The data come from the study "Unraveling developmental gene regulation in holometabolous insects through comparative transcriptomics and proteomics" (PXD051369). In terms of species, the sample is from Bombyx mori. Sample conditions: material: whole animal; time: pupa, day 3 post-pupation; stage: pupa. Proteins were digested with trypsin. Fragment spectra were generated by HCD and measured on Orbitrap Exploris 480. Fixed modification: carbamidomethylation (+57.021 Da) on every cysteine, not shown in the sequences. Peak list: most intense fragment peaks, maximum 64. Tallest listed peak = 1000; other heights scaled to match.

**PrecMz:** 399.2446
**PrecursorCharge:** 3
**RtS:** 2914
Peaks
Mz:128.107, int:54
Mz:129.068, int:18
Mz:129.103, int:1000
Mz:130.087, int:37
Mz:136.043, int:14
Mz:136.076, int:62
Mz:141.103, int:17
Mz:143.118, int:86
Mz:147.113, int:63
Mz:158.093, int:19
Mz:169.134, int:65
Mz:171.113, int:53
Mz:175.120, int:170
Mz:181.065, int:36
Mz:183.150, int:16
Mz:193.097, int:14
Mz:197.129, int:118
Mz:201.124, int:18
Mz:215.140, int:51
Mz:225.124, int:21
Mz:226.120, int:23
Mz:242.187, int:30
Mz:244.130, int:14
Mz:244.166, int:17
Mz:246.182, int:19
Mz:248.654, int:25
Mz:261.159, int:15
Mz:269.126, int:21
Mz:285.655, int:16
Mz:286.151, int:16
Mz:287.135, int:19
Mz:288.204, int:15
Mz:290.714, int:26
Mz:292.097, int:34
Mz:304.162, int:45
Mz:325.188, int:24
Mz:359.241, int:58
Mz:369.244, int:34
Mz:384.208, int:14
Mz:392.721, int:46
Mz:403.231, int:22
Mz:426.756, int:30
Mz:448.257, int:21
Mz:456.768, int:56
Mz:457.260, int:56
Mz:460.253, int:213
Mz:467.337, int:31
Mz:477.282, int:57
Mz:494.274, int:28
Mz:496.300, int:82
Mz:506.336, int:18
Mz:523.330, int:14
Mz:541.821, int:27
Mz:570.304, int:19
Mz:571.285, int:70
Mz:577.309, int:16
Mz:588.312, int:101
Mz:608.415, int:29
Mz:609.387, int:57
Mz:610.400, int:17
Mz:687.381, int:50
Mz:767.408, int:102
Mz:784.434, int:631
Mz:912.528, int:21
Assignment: LGLKPVQGVER
Posterior probability: 99%
Chemical formula: C53H94N16O15; Mass error: +2.9 ppm; Matched intensity: 49%; Taxon: Bombyx mori; Observed mass: 1194.712 Da; Residues the ladder does not order: none
Assignments: {"175.120": "y1", "304.162": "y2", "403.231": "y3", "460.253": "y4", "588.312": "y5", "687.381": "y6", "784.434": "y7", "392.721": "y7^2", "912.528": "y8", "456.768": "y8^2", "541.821": "y10^2", "171.113": "b2", "608.415": "b6", "158.093": "y1-NH3", "286.151": "y2-H2O", "287.135": "y2-NH3", "570.304": "y5-H2O", "571.285": "y5-NH3", "285.655": "y5-H2O^2", "767.408": "y7-NH3", "384.208": "y7-NH3^2", "448.257": "y8-NH3^2", "143.118": "a2", "169.134": "int. PV-CO", "197.129": "int. PV", "242.187": "int. LK", "325.188": "int. PVQ"}